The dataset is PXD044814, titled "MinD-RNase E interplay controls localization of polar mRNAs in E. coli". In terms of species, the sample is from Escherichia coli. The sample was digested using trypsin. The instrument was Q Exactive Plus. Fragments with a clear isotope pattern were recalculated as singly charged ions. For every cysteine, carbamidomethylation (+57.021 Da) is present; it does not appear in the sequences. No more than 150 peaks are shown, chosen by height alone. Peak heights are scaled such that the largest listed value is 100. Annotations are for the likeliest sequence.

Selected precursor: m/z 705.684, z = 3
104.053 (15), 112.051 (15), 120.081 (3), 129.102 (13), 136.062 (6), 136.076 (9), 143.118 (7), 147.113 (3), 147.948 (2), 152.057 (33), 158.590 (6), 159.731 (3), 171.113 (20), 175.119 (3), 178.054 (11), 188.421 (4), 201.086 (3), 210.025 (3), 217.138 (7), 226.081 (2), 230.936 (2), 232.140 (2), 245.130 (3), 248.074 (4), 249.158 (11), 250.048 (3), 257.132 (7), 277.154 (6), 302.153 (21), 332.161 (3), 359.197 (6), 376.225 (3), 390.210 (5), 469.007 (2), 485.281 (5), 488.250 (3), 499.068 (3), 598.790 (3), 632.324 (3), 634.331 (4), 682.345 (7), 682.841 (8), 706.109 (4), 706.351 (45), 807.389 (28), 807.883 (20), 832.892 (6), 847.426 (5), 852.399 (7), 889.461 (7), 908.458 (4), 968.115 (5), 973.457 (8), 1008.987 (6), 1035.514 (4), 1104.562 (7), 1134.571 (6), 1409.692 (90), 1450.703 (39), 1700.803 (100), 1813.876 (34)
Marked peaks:
m/z 175.119: y1 +R
m/z 889.461: y8
m/z 1104.562: y11 +SGA
m/z 682.345: y14^2 +TGT
m/z 1450.703: y15 +S
m/z 807.389: y16^2 +Y
m/z 1700.803: y17 +S
m/z 1813.876: y18 +L
m/z 171.113: b2 +VA
m/z 302.153: b3 +M
m/z 143.118: a2
m/z 217.138: internal ML-CO
m/z 245.130: internal ML
m/z 332.161: internal MLS
m/z 104.053: imm. M
m/z 136.076: imm. Y
m/z 682.841: y14^2 13C
m/z 807.883: y16^2 13C
Ranked matches:
* VAMLSYSTGTSGAGSDVEKVR: 90%
Chemical formula: C88H147N25O33S | Backbone bonds with an ion: 9 of 20 | Protein match: Phosphate acetyltransferase (pta, P0A9M8) | Protein positions: 586-606 | Order taken from the database: V1-A2, T8-T10, S11-A13, G14-V20